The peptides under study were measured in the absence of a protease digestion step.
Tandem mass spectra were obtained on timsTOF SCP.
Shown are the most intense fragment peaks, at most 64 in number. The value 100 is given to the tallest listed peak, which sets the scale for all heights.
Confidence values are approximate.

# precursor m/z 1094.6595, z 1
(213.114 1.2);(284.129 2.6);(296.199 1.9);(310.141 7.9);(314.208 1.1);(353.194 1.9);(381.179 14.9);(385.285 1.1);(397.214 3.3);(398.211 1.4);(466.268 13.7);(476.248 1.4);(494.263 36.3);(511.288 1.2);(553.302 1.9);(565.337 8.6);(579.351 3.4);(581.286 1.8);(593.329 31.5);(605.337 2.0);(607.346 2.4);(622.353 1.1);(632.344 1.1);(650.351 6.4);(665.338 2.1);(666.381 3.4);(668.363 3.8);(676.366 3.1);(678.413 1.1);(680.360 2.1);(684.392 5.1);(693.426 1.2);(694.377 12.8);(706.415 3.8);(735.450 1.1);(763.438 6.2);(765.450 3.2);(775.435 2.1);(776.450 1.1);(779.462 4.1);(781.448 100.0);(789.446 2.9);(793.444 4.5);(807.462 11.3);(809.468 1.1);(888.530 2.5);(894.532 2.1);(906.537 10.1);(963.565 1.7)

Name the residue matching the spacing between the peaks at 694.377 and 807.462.
The gap comes to 113.085. The residue that fits is leucine or isoleucine (L/I), residue mass 113.084.

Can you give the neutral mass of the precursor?
It comes to 1093.652 Da, via (m/z − 1.00728) × 1.

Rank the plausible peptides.
#1 SLLPPDALVGL | very strong, 99%

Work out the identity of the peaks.
int. PDA: 284.129
int. PPD: 310.141
b3: 314.208
int. PPDA: 381.179
int. PDAL: 397.214
int. PDAL isotope: 398.211
int. PPDAL: 494.263
int. PDALVG: 553.302
int. PPDALV: 593.329
b6-H2O: 605.337
y7-H2O: 666.381
b7-H2O: 676.366
y7: 684.392
b7: 694.377
y8-H2O: 763.438
a8: 779.462
y8: 781.448
b8-H2O: 789.446
b8: 807.462
b9-H2O: 888.530
y9: 894.532
b9: 906.537

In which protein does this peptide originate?
Protein transport protein Sec23B (SEC23B, Q15437), residues 156 to 166.